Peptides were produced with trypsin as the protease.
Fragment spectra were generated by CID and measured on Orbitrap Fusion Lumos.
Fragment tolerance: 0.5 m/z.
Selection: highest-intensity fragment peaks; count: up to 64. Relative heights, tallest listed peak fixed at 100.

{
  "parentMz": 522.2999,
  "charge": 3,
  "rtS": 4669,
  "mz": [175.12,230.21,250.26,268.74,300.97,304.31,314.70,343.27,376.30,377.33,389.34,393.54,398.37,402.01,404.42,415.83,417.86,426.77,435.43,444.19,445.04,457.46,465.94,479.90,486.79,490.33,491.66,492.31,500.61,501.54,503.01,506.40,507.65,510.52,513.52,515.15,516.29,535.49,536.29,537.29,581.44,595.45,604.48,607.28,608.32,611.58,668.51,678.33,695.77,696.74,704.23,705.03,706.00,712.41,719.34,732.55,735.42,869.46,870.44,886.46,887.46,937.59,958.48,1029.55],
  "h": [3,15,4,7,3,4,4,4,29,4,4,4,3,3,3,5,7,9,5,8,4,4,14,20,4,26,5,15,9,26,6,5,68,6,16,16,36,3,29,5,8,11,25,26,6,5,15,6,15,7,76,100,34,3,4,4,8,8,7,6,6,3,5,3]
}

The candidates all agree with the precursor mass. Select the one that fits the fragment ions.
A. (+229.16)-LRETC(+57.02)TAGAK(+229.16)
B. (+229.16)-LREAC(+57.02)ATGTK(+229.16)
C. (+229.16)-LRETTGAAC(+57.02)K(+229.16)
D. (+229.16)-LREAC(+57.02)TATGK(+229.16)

C = (+229.16)-LRETTGAAC(+57.02)K(+229.16). Totals of matched b and y ions: 8 for A, 10 for B, 20 for C and 9 for D.

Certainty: 99%
Assignments:
ion	m/z
b1	343.27
y1	376.30
y1 M+1	377.33
b5²⁺	415.83
b7²⁺	479.90
b8²⁺	515.15
p-H2O³⁺	516.29
y2	536.29
y2 M+1	537.29
b9²⁺	595.45
y3	607.28
y3 M+1	608.32
y4	678.33
b4-NH3	712.41
y5	735.42
b6-H2O	869.46
b6	887.46
y7	937.59
b7	958.48
b8	1029.55